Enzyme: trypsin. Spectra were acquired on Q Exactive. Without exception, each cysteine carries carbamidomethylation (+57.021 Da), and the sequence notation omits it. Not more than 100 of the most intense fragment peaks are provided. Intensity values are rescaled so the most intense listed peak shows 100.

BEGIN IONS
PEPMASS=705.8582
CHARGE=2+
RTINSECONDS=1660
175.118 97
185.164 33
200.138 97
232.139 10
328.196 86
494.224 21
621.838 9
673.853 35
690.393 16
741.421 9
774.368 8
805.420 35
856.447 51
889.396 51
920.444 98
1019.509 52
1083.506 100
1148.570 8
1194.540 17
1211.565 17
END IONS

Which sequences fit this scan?
AKQYDDVIM[Oxidation]VGR (secure, 99%)

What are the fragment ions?
175.12 = y1; 232.14 = y2; 690.39 = y6; 805.42 = y7; 920.44 = y8; 1083.51 = y9; 1211.57 = y10; 200.14 = b2; 328.20 = b3; 741.42 = y7-CH4SO; 856.45 = y8-CH4SO; 1019.51 = y9-CH4SO; 1194.54 = y10-NH3; 673.85 = precursor-CH4SO++

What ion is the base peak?
The m/z 1083.506 peak is y9, meaning the last 9 residues (YDDVIMVGR), charge 1+.

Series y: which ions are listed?
y1, y2, y6, y7, y8, y9 and y10.

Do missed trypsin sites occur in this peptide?
1, on the C-terminal side of K2.